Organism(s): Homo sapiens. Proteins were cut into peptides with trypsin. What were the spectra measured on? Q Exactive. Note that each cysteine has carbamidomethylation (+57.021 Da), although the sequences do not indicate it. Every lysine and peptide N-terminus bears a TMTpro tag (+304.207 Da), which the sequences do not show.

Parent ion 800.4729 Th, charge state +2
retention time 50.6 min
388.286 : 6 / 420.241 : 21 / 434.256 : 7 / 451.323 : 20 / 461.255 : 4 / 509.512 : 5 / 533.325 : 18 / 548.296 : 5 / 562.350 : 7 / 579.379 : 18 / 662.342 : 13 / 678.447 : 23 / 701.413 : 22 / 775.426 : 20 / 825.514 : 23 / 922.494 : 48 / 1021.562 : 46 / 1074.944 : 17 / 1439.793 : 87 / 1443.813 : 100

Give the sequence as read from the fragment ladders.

The precursor sits at m/z 800.4729 with charge 2+, so the neutral mass is 1598.931 Da.

The y ions, taken from the C-terminus, build up from water plus a proton (19.018):
y1 451.323: +432.305 = K(+304.21)
y2 579.379: +128.056 = Q
y3 678.447: +99.068 = V
y4 825.514: +147.067 = F
Between the last y ion and the whole peptide (MH+): 774.42 = an unresolved gap

Beginning at a proton (1.007), read the b ions from the N-terminus:
b1 420.241: +419.234 = D with the terminal +304.21
b2 548.296: +128.055 = Q
b3 662.342: +114.046 = N
b4 775.426: +113.084 = L/I
b5 922.494: +147.068 = F
b6 1021.562: +99.068 = V
How far from the last b ion to MH+ minus water? 560.37 = a gap that could be K(+304.21) + Q

The peptide that matches is DQNIFVQK, with a calculated mass of 1598.928 Da. The mass differences alone cannot distinguish L from I.

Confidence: 0.99
Assigned peaks:
| m/z | ion |
|---|---|
| 420.241 | b1 |
| 451.323 | y1 |
| 548.296 | b2 |
| 562.350 | y2-NH3 |
| 579.379 | y2 |
| 662.342 | b3 |
| 678.447 | y3 |
| 775.426 | b4 |
| 825.514 | y4 |
| 922.494 | b5 |
| 1021.562 | b6 |